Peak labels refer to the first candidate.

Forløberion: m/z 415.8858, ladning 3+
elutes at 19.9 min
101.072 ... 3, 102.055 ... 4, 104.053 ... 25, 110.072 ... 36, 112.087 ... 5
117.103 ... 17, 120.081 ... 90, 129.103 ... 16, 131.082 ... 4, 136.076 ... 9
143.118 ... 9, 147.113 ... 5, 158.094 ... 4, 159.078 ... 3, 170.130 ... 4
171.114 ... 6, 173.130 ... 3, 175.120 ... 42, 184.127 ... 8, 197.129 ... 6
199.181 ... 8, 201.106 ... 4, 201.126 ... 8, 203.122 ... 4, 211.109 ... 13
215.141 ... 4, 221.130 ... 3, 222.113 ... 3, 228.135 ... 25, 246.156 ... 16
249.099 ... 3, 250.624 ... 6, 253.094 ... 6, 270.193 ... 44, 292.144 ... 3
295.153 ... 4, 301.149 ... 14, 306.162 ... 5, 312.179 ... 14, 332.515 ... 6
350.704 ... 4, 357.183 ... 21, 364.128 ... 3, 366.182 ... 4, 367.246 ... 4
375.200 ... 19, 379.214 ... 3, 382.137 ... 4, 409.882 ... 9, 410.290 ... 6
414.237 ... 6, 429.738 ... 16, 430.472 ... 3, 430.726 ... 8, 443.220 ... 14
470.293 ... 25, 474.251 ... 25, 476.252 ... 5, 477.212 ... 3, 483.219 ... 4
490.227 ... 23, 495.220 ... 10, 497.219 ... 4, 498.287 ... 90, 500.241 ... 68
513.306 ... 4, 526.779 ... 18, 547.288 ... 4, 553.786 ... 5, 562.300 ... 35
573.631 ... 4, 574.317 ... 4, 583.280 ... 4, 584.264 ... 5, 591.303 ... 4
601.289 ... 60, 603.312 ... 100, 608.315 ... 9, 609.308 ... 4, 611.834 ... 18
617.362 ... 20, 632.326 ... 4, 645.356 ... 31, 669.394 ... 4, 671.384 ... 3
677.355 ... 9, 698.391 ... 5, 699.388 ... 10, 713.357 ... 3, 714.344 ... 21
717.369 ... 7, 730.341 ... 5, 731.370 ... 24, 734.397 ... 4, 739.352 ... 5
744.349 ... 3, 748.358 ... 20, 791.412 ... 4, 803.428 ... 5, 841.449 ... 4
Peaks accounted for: y1 (175.120) | y2 (312.179) | y3 (443.220) | y3++ (222.113) | y4 (500.241) | y4++ (250.624) | y5 (601.289) | y5++ (301.149) | y6 (748.358) | b2 (270.193) | b3 (367.246) | b3++ (184.127) | b4 (498.287) | b5 (645.356) | b7 (803.428) | y1-NH3 (158.094) | y2-NH3 (295.153) | y4-NH3 (483.219) | y5-H2O (583.280) | y5-NH3 (584.264) | y5-H2O++ (292.144) | y6-H2O (730.341) | a4 (470.293) | a5 (617.362) | precursor-H2O+++ (409.882) | internal-TG-CO (131.082) | internal-TG (159.078) | imm M (104.053) | imm H (110.072) | imm R-NH3 (112.087) | imm F (120.081)
Call: RLPMFTGMHR, 0.99
Elemental formula: C54H88N18O12S2 | Bond coverage: 8 of 9 | Source protein: Glycosyl transferase, group 2 family protein (DVU_2052, Q72AE5) | Protein's organism: Nitratidesulfovibrio vulgaris | Precursor neutral mass: 1244.636 Da | Residues the ladder does not order: R1-L2

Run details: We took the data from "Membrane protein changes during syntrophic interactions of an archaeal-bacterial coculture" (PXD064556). Species listed for the study: Nitratidesulfovibrio vulgaris str. Hildenborough and Methanococcus maripaludis S2. Recorded for this sample: material: whole cells; medium: CCMA medium, anaerobic, 37 °C; time: stationary phase. The proteins had been digested by trypsin. Acquired on Orbitrap Exploris 480 with HCD.